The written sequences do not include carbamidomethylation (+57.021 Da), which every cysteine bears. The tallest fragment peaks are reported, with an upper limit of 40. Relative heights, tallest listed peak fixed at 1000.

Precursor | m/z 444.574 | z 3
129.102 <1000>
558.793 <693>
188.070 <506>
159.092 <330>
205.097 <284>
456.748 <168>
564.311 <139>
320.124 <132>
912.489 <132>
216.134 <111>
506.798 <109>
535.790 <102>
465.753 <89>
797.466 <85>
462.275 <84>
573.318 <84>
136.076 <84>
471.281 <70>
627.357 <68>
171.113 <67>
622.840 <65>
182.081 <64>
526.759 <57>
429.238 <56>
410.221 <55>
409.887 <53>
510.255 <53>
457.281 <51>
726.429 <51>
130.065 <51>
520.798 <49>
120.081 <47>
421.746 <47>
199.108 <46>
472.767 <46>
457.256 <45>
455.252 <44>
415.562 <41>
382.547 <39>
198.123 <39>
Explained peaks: 205.10 = y1, 320.12 = y2, 472.77 = y8^2, 558.79 = y10^2, 622.84 = y11^2, 415.56 = y11^3, 216.13 = b2, 421.75 = b8^2, 471.28 = b9^2, 506.80 = b10^2, 564.31 = b11^2, 198.12 = b2-H2O, 199.11 = b2-NH3, 462.28 = b9-H2O^2, 171.11 = int(LG), 159.09 = imm W
Possible peptides:
1) SKGDRLGKVADW | almost certain
Mods: none; Molecular formula: C58H94N18O18; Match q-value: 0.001; Taxon: Homo sapiens; Measured neutral mass: 1330.700 Da; Stretches of unproven order: G3-D4, R5-K8

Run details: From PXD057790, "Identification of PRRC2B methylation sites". Sample species: Homo sapiens. The proteins had been digested by chymotrypsin. Fragment spectra were generated by HCD and measured on Q Exactive.